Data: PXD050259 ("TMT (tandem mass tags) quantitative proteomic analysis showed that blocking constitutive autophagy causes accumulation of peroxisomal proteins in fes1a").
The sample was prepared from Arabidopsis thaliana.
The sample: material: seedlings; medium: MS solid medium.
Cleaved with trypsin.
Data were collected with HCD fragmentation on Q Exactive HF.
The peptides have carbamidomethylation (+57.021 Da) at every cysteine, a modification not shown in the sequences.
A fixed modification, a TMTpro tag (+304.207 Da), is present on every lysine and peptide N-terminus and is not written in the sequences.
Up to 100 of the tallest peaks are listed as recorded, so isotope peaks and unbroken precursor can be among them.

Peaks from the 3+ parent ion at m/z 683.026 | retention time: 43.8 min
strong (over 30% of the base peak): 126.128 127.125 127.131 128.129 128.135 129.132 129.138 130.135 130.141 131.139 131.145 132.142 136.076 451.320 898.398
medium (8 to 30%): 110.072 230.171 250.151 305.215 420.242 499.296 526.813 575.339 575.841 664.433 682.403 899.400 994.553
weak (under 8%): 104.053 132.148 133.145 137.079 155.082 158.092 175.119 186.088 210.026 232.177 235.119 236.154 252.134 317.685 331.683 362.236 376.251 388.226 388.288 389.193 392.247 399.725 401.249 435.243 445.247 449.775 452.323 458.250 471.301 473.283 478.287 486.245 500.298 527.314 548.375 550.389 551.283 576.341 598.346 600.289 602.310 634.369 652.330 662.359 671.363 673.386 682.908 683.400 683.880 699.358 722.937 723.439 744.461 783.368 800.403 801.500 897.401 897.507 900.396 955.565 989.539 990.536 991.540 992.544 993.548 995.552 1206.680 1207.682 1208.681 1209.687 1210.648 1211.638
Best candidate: DMTMDPPGPHNVK, high, 99%
Calculated monoisotopic mass: 2046.0524 Da; Bond coverage: 12 of 12; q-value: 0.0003; Measured neutral mass: 2046.056 Da; Residues the ladder does not order: none
Assignments:
104.053,M immonium
110.072,H immonium
126.128,reporter
127.125,reporter
127.131,reporter
128.129,reporter
128.135,reporter
129.132,reporter
129.138,reporter
130.135,reporter
130.141,reporter
131.139,reporter
131.145,reporter
132.142,reporter
132.148,reporter
133.145,reporter
252.134,int(PPG)
305.215,cleaved tag
389.193,int(PGPH)
392.247,a(1)
401.249,y(4)++
420.242,b(1)
449.775,y(5)++
451.320,y(1)
452.323,y(1) iso1
478.287,y(6)++
486.245,int(PPGPH)
526.813,y(7)++
527.314,y(7)++ iso1
550.389,y(2)
551.283,b(2)
575.339,y(8)++
575.841,y(8)++ iso1
576.341,y(8)++ iso2
600.289,int(PPGPHN)
602.310,int(PGPHNV)
652.330,b(3)
664.433,y(3)
783.368,b(4)
898.398,b(5)
899.400,b(5) iso1
900.396,b(5) iso2
955.565,y(6)